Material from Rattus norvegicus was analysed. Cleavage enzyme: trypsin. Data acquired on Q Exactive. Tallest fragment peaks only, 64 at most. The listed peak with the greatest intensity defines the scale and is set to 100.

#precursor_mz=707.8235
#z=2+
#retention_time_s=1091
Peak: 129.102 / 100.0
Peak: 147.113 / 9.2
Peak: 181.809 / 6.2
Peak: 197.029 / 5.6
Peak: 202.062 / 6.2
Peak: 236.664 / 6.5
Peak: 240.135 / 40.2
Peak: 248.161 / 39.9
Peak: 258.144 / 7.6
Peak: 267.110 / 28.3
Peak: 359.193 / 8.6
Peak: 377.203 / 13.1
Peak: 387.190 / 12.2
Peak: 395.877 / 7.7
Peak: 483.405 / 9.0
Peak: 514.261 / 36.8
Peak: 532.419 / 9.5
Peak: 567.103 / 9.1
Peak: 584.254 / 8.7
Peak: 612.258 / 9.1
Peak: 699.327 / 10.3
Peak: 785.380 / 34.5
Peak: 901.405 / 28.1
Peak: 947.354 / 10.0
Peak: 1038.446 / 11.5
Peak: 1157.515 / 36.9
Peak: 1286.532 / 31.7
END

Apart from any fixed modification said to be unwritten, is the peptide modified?
No, nothing to report.

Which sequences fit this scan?
KEENEAAEHETK (99%)

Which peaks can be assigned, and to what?
147.113 [y_1] | 248.161 [y_2] | 377.203 [y_3] | 514.261 [y_4] | 785.380 [y_7] | 1157.515 [y_10] | 1286.532 [y_11] | 258.144 [b_2] | 387.190 [b_3] | 901.405 [b_8] | 1038.446 [b_9] | 584.254 [b_10++] | 129.102 [y_1-H2O] | 240.135 [b_2-H2O] | 612.258 [b_5-H2O] | 359.193 [a_3] | 267.110 [internal EH]

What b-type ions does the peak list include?
b2, b3, b8, b9 and b10.

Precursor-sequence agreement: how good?
Calculation gives m/z 707.8259, hence an error of -3.4 ppm.

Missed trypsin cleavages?
Missed sites: 1, after K1.

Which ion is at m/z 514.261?
For m/z 514.261, the assignment is y_4: the last 4 residues (HETK), charge 1+.